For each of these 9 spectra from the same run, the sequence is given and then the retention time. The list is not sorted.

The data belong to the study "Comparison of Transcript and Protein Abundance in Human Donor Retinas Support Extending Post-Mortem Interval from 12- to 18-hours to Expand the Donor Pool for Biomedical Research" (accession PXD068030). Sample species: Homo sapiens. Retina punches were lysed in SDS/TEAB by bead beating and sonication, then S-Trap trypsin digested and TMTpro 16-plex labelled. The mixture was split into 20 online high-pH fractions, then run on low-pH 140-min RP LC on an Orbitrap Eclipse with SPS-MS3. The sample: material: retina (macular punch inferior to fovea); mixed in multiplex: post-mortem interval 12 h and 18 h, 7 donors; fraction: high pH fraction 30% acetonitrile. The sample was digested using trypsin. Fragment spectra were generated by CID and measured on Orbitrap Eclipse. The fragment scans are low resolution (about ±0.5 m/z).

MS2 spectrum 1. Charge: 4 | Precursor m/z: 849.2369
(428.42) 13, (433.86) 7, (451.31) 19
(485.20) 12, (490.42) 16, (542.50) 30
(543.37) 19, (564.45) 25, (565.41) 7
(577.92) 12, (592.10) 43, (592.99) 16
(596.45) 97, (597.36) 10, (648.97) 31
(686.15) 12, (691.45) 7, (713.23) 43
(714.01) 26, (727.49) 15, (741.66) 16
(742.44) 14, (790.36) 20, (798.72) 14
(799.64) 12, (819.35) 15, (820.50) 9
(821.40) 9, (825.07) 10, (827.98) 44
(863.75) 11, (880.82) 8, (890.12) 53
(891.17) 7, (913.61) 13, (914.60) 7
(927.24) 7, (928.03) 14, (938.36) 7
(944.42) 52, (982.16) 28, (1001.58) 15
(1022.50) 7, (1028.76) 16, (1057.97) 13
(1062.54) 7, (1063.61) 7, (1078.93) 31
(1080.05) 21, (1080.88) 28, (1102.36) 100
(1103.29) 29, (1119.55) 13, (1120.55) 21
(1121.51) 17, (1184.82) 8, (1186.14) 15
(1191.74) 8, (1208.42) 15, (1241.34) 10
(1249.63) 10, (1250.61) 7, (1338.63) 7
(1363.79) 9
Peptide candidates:
  (+304.21)-K(+304.21)ELPDPSQRPLGEPSAGLGEYLK(+304.21) - confident, 99%
Fragment ions: 433.86 -> b2++; 451.31 -> y1; 490.42 -> b3++; 542.50 -> y7++; 564.45 -> y2; 565.41 -> y2 13C; 577.92 -> y8++; 596.45 -> b5++; 727.49 -> y3; 790.36 -> b17+++; 819.35 -> y13++; 827.98 -> b18+++; 890.12 -> b20+++; 913.61 -> y5; 914.60 -> y5 13C; 944.42 -> b21+++; 982.16 -> b22+++; 1028.76 -> b13++; 1102.36 -> y18++; 1120.55 -> b15++; 1184.82 -> b17++; 1191.74 -> b5; 1208.42 -> y20++; 1241.34 -> b18++; 1338.63 -> y10
RT (min): 67.7

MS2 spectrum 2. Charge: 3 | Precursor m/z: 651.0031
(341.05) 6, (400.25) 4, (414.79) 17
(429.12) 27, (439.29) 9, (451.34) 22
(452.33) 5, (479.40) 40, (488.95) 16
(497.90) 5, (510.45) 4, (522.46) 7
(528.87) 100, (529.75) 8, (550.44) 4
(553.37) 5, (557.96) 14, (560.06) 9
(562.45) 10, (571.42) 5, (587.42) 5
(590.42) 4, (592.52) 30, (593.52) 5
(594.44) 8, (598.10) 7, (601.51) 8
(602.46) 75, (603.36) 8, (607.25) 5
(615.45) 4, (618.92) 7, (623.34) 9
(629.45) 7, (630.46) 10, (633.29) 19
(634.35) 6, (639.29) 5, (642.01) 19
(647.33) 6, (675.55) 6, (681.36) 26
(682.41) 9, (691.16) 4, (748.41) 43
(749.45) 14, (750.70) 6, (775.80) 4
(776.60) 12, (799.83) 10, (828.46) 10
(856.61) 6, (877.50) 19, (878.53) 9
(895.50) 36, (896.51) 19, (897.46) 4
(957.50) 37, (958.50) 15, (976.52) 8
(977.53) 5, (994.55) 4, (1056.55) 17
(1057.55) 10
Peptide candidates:
  (+304.21)-DNFFEVFTPVFER - confident, 99%
Fragment ions: 439.29 -> y7-H2O++; 451.34 -> y3; 452.33 -> y3 13C; 479.40 -> b5++; 488.95 -> y8-H2O++; 497.90 -> y8++; 528.87 -> b6++; 550.44 -> y4; 562.45 -> y9++; 602.46 -> b7++; 629.45 -> y5-H2O; 647.33 -> y5; 681.36 -> b3; 682.41 -> b3 13C; 748.41 -> y6; 749.45 -> y6 13C; 828.46 -> b4; 877.50 -> y7-H2O; 878.53 -> y7-H2O 13C; 895.50 -> y7; 896.51 -> y7 13C; 957.50 -> b5; 958.50 -> b5 13C; 976.52 -> y8-H2O; 994.55 -> y8; 1056.55 -> b6; 1057.55 -> b6 13C
RT (min): 101.0

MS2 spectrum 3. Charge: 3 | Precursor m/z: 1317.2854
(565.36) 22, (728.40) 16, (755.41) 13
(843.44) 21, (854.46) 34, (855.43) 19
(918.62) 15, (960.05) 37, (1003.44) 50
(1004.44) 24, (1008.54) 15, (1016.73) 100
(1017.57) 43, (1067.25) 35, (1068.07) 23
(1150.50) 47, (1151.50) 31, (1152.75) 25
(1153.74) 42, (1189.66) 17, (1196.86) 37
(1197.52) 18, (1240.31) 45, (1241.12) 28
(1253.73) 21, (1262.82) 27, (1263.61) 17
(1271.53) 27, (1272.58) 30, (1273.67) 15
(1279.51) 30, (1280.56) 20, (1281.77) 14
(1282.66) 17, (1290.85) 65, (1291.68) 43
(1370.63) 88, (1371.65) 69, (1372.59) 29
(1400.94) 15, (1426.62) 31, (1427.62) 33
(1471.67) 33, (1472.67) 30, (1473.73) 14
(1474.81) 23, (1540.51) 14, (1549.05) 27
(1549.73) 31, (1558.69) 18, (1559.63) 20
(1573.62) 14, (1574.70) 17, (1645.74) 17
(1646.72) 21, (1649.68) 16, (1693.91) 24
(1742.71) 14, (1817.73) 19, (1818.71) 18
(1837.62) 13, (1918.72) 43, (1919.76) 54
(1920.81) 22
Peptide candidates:
  (+304.21)-YWTVGSDSAVTSSGDTPVDFFFEFC(+57.02)DYNK(+304.21) - confident, 99%
Fragment ions: 565.36 -> y2; 728.40 -> y3; 755.41 -> b3; 843.44 -> y4; 854.46 -> b4; 855.43 -> b4 13C; 918.62 -> y11++; 960.05 -> b16++; 1003.44 -> y5; 1004.44 -> y5 13C; 1008.54 -> b17++; 1067.25 -> y14++; 1150.50 -> y6; 1151.50 -> y6 13C; 1196.86 -> y17++; 1240.31 -> y18++; 1253.73 -> b21-H2O++; 1262.82 -> b21++; 1271.53 -> b9; 1279.51 -> y7; 1280.56 -> y7 13C; 1290.85 -> y19++; 1370.63 -> b10; 1371.65 -> b10 13C; 1400.94 -> b23++; 1426.62 -> y8; 1427.62 -> y8 13C; 1471.67 -> b11; 1472.67 -> b11 13C; 1549.05 -> y25++; 1558.69 -> b12; 1559.63 -> b12 13C; 1573.62 -> y9; 1574.70 -> y9 13C; 1645.74 -> b13; 1646.72 -> b13 13C; 1817.73 -> b15 or y11-H2O; 1918.72 -> b16; 1919.76 -> b16 13C
RT (min): 112.8

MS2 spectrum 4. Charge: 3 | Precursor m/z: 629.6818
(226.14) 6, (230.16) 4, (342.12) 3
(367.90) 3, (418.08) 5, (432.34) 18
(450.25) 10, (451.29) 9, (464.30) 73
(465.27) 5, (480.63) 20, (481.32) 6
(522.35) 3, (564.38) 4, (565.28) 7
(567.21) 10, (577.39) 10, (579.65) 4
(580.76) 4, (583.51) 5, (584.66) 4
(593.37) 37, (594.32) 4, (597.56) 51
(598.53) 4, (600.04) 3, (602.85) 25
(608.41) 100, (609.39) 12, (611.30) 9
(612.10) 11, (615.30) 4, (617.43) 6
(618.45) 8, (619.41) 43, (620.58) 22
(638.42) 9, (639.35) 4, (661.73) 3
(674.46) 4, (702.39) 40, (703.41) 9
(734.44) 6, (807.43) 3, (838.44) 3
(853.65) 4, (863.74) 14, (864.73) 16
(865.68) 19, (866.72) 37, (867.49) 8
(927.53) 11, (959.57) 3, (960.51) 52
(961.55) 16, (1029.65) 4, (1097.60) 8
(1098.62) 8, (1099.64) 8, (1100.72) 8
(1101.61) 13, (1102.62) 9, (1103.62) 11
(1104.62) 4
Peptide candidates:
  (+304.21)-LM(+15.99)HPQPEDPAK(+304.21) - confident, 99%
Fragment ions: 226.14 -> y1++; 367.90 -> y4++; 432.34 -> y5++; 451.29 -> y1; 464.30 -> b5++; 480.63 -> y6++; 522.35 -> y2; 565.28 -> b2; 577.39 -> b7++; 593.37 -> y8++; 619.41 -> y3; 620.58 -> y3 13C; 702.39 -> b3; 703.41 -> b3 13C; 734.44 -> y4; 927.53 -> b5; 960.51 -> y6; 961.55 -> y6 13C
RT (min): 35.3

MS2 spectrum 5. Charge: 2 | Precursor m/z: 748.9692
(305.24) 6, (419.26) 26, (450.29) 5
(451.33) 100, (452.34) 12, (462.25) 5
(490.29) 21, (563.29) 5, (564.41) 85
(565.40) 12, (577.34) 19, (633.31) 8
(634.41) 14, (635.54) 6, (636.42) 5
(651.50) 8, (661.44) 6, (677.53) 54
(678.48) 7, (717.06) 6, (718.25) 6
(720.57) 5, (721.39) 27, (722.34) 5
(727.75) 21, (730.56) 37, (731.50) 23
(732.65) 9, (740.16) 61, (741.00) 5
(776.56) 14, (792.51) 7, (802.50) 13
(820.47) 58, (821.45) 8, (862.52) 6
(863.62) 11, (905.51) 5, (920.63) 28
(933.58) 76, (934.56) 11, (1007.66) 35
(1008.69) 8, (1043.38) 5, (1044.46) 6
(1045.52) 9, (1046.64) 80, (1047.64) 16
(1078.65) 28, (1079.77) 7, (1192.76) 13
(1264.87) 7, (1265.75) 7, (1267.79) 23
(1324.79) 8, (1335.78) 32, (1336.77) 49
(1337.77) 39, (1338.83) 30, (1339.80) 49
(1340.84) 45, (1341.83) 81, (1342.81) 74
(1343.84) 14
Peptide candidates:
  (+304.21)-NASGSVILK(+304.21) - confident, 99%
Fragment ions: 419.26 -> b1; 451.33 -> y1; 452.34 -> y1 13C; 462.25 -> a2; 490.29 -> b2; 564.41 -> y2; 565.40 -> y2 13C; 577.34 -> b3; 634.41 -> b4; 635.54 -> b4 13C; 677.53 -> y3; 678.48 -> y3 13C; 721.39 -> b5; 722.34 -> b5 13C; 740.16 -> prec-H2O++; 776.56 -> y4; 792.51 -> a6; 802.50 -> b6-H2O; 820.47 -> b6; 821.45 -> b6 13C; 863.62 -> y5; 905.51 -> a7; 920.63 -> y6; 933.58 -> b7; 934.56 -> b7 13C; 1007.66 -> y7; 1008.69 -> y7 13C; 1046.64 -> b8; 1047.64 -> b8 13C; 1078.65 -> y8; 1079.77 -> y8 13C
RT (min): 46.9

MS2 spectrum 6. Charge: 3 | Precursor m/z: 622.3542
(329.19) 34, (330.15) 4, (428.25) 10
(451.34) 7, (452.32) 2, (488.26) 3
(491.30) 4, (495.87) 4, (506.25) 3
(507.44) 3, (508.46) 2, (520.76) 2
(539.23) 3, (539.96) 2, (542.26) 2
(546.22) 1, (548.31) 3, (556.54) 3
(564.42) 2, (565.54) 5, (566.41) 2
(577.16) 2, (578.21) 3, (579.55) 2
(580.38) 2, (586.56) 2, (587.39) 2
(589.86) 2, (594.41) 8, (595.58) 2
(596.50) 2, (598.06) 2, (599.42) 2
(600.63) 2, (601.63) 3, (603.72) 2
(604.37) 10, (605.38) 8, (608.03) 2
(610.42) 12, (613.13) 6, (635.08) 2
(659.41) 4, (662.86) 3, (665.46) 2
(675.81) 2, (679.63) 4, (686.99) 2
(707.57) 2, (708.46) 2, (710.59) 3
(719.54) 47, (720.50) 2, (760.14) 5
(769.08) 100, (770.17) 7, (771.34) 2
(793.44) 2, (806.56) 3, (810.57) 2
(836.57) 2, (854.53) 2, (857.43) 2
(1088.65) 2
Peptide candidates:
  (+304.21)-QLIFTTSDNLVPGR - confident, 99%
Fragment ions: 329.19 -> y3; 428.25 -> y4; 548.31 -> b7++; 659.41 -> b3; 662.86 -> b9++; 719.54 -> b10++; 769.08 -> b11++; 806.56 -> b4
RT (min): 71.7

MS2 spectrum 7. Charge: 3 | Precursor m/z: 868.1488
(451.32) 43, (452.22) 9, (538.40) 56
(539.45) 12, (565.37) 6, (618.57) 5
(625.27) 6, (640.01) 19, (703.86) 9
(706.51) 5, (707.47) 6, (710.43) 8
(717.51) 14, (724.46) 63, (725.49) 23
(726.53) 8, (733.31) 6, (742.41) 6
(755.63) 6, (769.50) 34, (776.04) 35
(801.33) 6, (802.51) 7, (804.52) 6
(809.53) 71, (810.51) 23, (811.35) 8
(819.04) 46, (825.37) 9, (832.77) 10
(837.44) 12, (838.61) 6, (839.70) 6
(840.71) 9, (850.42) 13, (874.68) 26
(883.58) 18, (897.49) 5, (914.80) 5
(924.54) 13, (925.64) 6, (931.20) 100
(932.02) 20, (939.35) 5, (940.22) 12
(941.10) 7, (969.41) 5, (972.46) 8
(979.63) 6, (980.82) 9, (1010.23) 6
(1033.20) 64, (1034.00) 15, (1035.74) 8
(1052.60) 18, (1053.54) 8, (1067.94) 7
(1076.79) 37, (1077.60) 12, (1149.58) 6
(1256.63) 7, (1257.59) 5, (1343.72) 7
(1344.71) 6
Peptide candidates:
  (+304.21)-EYLVPELSSEVQSLWSK(+304.21) - confident, 99%
Fragment ions: 451.32 -> y1; 452.22 -> y1 13C; 538.40 -> y2; 539.45 -> y2 13C; 618.57 -> b8++; 706.51 -> y3-H2O; 707.47 -> y3-NH3; 710.43 -> b3; 717.51 -> b10-H2O++; 724.46 -> y3; 725.49 -> y3 13C; 776.04 -> b11++; 809.53 -> b4; 810.51 -> b4 13C; 837.44 -> y4; 838.61 -> y4 13C; 874.68 -> b13-H2O++; 883.58 -> b13++; 897.49 -> y13++; 924.54 -> y5; 925.64 -> y5 13C; 931.20 -> b14-H2O++; 940.22 -> b14++; 1033.20 -> b15++; 1052.60 -> y6; 1053.54 -> y6 13C; 1076.79 -> b16++
RT (min): 103.6

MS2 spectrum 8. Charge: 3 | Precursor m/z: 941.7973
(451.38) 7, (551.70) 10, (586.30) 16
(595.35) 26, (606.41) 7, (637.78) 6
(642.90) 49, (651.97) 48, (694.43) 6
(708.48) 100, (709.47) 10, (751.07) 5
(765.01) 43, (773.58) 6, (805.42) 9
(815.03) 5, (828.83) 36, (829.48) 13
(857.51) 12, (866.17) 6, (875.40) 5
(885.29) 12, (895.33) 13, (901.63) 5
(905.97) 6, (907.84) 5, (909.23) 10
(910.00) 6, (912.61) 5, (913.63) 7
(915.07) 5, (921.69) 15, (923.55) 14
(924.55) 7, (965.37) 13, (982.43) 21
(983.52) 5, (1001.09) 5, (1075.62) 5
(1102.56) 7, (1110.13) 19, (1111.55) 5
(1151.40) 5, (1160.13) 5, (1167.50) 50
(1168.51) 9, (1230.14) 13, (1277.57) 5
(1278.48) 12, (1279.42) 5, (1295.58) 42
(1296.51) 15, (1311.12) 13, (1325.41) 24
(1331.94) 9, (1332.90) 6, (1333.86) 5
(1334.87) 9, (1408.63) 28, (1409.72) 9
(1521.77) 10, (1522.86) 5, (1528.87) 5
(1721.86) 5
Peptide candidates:
  (+304.21)-IC(+57.02)NIC(+57.02)HSLLIQGQSC(+57.02)ETC(+57.02)GIR - confident, 99%
Fragment ions: 551.70 -> b6++; 586.30 -> b7-H2O++; 595.35 -> b7++; 606.41 -> y5; 642.90 -> b8-H2O++; 651.97 -> b8++; 708.48 -> b9++; 765.01 -> b10++; 805.42 -> b4; 828.83 -> b11++; 857.51 -> b12++; 895.33 -> y7; 912.61 -> b13-H2O++; 921.69 -> b13++; 982.43 -> y8; 983.52 -> y8 13C; 1001.09 -> y17-H2O++; 1102.56 -> b6; 1160.13 -> b17++; 1167.50 -> y10; 1168.51 -> y10 13C; 1277.57 -> y11-H2O; 1278.48 -> y11-NH3; 1279.42 -> y11-NH3 13C; 1295.58 -> y11; 1296.51 -> y11 13C; 1325.41 -> b20++; 1408.63 -> y12; 1409.72 -> y12 13C; 1521.77 -> y13; 1522.86 -> y13 13C; 1528.87 -> b10; 1721.86 -> y15
RT (min): 63.9

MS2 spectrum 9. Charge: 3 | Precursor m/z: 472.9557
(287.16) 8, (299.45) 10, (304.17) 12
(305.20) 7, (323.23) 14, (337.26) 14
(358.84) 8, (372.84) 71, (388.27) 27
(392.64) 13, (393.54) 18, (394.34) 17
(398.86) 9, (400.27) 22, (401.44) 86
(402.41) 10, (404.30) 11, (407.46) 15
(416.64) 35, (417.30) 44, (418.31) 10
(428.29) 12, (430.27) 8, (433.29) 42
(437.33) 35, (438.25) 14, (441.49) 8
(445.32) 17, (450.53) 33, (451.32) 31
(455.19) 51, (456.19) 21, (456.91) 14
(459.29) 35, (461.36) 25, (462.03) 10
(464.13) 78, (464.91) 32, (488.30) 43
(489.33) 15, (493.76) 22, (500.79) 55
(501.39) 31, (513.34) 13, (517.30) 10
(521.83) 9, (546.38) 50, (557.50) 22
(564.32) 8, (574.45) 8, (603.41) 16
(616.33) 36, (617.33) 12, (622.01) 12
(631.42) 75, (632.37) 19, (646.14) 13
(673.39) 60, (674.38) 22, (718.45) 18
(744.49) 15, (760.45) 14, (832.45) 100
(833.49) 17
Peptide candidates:
  (+304.21)-VLNLGQALER - confident, 99%
Fragment ions: 287.16 -> y2-NH3; 304.17 -> y2; 337.26 -> y6++; 400.27 -> y3-NH3; 401.44 -> b5++; 404.30 -> b1; 417.30 -> y3; 418.31 -> y3 13C; 488.30 -> y4; 489.33 -> y4 13C; 500.79 -> b7++; 517.30 -> b2; 557.50 -> b8++; 603.41 -> a3; 616.33 -> y5; 617.33 -> y5 13C; 622.01 -> b9++; 631.42 -> b3; 632.37 -> b3 13C; 673.39 -> y6; 674.38 -> y6 13C; 744.49 -> b4
RT (min): 66.7